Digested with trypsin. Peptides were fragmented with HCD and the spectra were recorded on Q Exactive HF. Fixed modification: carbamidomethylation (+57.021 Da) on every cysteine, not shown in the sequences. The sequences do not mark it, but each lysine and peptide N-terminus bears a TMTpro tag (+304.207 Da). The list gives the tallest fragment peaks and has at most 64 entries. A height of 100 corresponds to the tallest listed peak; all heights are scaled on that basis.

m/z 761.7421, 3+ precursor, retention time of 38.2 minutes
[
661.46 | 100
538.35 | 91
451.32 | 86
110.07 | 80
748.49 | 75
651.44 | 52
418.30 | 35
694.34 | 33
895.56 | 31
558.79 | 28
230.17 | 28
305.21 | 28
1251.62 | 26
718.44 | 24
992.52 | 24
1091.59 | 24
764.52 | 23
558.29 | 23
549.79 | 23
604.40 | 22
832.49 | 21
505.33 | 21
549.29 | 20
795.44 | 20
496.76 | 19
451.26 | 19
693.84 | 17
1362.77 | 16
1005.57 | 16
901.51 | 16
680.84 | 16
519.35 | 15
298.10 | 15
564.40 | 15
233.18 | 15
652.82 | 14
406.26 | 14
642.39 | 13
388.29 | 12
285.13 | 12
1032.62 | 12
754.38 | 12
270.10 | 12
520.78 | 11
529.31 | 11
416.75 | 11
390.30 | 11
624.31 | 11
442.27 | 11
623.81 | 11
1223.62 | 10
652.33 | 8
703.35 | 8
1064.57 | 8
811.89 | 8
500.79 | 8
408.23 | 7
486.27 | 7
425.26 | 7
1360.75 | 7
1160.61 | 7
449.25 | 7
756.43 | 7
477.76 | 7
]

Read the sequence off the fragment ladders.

The 3+ precursor ion, m/z 761.7421, has neutral mass 2282.204 Da.

y ladder from the C-terminus, baseline water + proton = 19.018:
y1 451.32: +432.30 = K(+304.21)
y2 564.40: +113.08 = L/I
y3 661.46: +97.06 = P
y4 748.49: +87.03 = S
y5 895.56: +147.07 = F
y6 1032.62: +137.06 = H
Spacing between the final y ion and MH+: 1250.59 = an unread stretch

From a start of one proton (1.007), the b ions read from the N-terminal end:
b1 418.30: +417.29 = L/I with the terminal +304.21
b2 505.33: +87.03 = S
b3 604.40: +99.07 = V
b4 718.44: +114.04 = N
b5 832.49: +114.05 = N
b6 992.52: +160.03 = C(+57.02)
b7 1091.59: +99.07 = V
b8 1251.62: +160.03 = C(+57.02)

The peptide that matches is ISVNNCVCHFSPLK, with a calculated mass of 2282.216 Da. Telling L from I takes more than these masses.

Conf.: 90%
Fragment ions:
110.07,immonium H
270.10,internal-CH-CO
285.13,internal-HF
298.10,internal-CH
305.21,intact tag
390.30,a1
418.30,b1
451.32,y1
505.33,b2
564.40,y2
604.40,b3
661.46,y3
718.44,b4
748.49,y4
811.89,b11(2+)
832.49,b5
895.56,y5
992.52,b6
1032.62,y6
1091.59,b7
1223.62,a8
1251.62,b8